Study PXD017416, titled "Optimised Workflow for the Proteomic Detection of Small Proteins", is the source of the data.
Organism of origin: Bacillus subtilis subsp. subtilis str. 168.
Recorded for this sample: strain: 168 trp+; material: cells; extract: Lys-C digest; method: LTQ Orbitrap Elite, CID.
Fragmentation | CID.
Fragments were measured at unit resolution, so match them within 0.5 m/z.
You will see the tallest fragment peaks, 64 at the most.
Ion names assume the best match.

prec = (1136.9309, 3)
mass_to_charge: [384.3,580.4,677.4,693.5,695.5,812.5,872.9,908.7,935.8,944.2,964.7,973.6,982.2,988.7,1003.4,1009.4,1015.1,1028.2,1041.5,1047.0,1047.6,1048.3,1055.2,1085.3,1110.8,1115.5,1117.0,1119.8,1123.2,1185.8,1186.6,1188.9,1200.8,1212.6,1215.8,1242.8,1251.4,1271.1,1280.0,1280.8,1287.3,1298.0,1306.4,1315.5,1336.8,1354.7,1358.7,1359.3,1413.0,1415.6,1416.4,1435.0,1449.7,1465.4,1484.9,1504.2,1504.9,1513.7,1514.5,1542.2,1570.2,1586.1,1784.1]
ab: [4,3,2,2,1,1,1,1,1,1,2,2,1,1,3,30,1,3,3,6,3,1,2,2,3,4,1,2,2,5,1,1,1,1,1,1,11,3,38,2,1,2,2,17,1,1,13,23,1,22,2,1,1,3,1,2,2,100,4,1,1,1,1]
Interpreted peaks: [(1028.2, "y20++"), (1185.8, "y23++ +DTV"), (1251.4, "y24++ +M"), (1280.0, "y25++ +G"), (1315.5, "y26++ +A"), (1358.7, "y27++ +S"), (1415.6, "y28++ +I"), (1513.7, "y30++ +PV"), (1009.4, "y30+++"), (1047.0, "y31+++ +I"), (384.3, "b3 +(+43.01)-LNI"), (580.4, "b5 +PV"), (693.5, "b6 +I")]
Leading candidate: (+43.01)-LNIPVISAGMDTVTESAMAIAMARQGGLGIIHK
Probability: 0.40
Competing matches: none in contention
Precursor neutral mass: 3407.771 Da